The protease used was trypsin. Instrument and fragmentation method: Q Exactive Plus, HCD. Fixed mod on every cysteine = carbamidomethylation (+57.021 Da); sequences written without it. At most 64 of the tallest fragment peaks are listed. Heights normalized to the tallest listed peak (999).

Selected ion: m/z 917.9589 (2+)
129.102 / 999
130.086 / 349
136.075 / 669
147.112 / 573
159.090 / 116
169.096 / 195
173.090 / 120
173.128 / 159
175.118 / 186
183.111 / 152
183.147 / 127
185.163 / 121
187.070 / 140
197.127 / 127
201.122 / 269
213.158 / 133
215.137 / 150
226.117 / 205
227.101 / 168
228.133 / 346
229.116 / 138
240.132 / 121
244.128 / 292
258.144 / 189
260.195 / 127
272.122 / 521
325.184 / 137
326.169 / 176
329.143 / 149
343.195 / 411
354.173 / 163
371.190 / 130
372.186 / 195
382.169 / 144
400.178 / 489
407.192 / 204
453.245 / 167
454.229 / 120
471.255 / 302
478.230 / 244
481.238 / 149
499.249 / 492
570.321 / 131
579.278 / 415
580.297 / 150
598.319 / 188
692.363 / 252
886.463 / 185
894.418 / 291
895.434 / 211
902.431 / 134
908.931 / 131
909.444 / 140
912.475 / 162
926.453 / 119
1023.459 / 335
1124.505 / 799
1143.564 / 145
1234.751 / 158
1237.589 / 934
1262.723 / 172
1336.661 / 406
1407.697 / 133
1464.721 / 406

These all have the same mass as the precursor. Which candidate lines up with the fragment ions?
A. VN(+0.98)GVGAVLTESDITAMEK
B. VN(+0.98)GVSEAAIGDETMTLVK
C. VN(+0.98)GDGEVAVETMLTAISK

A, sequence VN(+0.98)GVGAVLTESDITAMEK. b and y ions matched: 16 for A, 4 for B and 3 for C.

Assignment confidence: high
Annotation: 129.102 y1-H2O | 130.086 y1-NH3 | 147.112 y1 | 173.090 int. TA | 185.163 int. VL-CO | 197.127 int. LT-H2O | 201.122 int. DI-CO | 213.158 int. VL | 215.137 int. LT | 228.133 int. VGA | 229.116 int. DI | 244.128 a3 | 258.144 y2-H2O | 272.122 b3 | 329.143 int. N(+0.98)GVG | 343.195 a4 | 371.190 b4 | 407.192 y3 | 471.255 a6 | 478.230 y4 | 481.238 b6-H2O | 499.249 b6 | 570.321 a7 | 579.278 y5 | 598.319 b7 | 692.363 y6 | 894.418 y8 | 909.444 precursor-NH3++ | 1023.459 y9 | 1124.505 y10 | 1237.589 y11 | 1336.661 y12 | 1407.697 y13 | 1464.721 y14